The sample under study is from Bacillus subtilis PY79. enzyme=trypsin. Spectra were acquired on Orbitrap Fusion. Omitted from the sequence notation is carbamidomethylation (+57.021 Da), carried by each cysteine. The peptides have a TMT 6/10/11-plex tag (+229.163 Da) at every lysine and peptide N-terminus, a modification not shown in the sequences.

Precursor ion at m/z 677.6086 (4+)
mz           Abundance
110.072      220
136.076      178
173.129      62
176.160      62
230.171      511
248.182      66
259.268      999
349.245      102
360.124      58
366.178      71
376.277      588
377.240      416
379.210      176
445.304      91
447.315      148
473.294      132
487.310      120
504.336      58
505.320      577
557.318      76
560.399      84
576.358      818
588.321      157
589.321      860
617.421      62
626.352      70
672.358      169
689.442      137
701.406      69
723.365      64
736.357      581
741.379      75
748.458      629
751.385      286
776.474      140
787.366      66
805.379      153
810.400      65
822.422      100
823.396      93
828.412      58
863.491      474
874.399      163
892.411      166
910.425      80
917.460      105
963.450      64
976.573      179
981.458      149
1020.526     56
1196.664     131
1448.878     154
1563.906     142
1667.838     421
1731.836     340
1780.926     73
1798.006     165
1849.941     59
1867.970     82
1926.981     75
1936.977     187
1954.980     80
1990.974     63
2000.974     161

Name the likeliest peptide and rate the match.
{"FPDM[Oxidation]SSAYDKDLSSLAEK": 0.99}

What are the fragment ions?
ion	m/z
b3	589.32
y3	576.36
y1	376.28
b4	736.36
y2	505.32
whole tag	230.17
b11-CH4SO	1667.84
b1	377.24
b11	1731.84
internal YDKD	751.39
Y immonium	136.08
b4-CH4SO	672.36
b6-H2O	892.41
y12	1798.01
b14-H2O	2000.97
internal DKD	588.32
y9	1448.88
b5-H2O	805.38
b7	981.46
y10	1563.91
y5	776.47
y4	689.44
internal DK	473.29
y2-H2O	487.31
b7-CH4SO	917.46
a1	349.25
b5	823.40
b14-CH4SO	1954.98
b6	910.43
b12-CH4SO	1780.93
internal DKDL	701.41
b7-H2O	963.45
internal PDM[Oxidation]	360.12

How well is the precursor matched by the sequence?
That is an error of +0.8 ppm, since the calculated m/z is 677.6080.

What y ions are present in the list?
y1, y2, y3, y4, y5, y9, y10 and y12.